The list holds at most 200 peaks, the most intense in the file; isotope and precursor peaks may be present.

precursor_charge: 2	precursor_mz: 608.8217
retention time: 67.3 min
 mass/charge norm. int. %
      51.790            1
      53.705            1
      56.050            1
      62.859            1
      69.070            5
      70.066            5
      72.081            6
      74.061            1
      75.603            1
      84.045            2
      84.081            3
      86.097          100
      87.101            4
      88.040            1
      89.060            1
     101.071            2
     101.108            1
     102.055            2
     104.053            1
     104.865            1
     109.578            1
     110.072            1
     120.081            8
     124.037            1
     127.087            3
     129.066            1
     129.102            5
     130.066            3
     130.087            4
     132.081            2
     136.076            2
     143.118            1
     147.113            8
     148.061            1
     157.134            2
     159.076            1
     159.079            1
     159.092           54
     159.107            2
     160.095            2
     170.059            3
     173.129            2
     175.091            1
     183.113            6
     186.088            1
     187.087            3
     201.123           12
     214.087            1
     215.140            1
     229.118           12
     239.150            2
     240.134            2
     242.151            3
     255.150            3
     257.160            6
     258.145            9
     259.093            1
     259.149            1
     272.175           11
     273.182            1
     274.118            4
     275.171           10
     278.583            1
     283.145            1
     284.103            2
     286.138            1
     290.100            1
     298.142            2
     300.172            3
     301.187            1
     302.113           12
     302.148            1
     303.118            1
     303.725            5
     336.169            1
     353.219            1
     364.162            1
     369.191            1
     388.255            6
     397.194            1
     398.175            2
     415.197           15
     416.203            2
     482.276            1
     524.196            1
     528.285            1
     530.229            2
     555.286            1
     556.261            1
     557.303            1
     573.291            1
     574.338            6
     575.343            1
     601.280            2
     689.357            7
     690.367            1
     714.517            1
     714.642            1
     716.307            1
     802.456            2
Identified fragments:
  147.113 y1
  275.171 y2
  388.255 y3
  574.338 y4
  689.357 y5
  229.118 b2
  415.197 b3
  528.285 b4
  129.102 y1-H2O
  130.087 y1-NH3
  257.160 y2-H2O
  258.145 y2-NH3
  557.303 y4-NH3
  201.123 a2
  242.151 internal-IQ
  272.175 internal-WI-CO
  274.118 internal-DW-CO
  300.172 internal-WI
  302.113 internal-DW
  601.280 internal-WIDW
  84.045 imm Q-NH3
  84.081 imm K-NH3
  86.097 imm L/I
  88.040 imm D
  101.071 imm Q
  101.108 imm K
  159.092 imm W
  87.101 imm L/I iso1
  160.095 imm W iso1
  259.149 y2-NH3 iso1
  273.182 internal-WI-CO iso1
  303.118 internal-DW iso1
  416.203 b3 iso1
  575.343 y4 iso1
  690.367 y5 iso1
Putative peptide: IDWIDWIQK
How sure: secure, 99%
Molecular formula: C59H85N13O15 | Precursor mass error: +0.0 ppm | Matched intensity: 73% | Protein's organism: Fructobacillus tropaeoli | Precursor neutral mass: 1215.629 Da | Residues whose order the peaks leave open: I1-D2

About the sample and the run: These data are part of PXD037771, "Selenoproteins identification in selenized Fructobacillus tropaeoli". The analysed material came from Fructobacillus tropaeoli. Sample conditions: strain: CRL 2034; material: cell-free extract; medium: MRSf; time: 24 h growth; extract: size-exclusion chromatography selenium peak fraction, trypsin digest. Proteolysis was carried out with trypsin. Spectra from Q Exactive HF, fragmentation method HCD.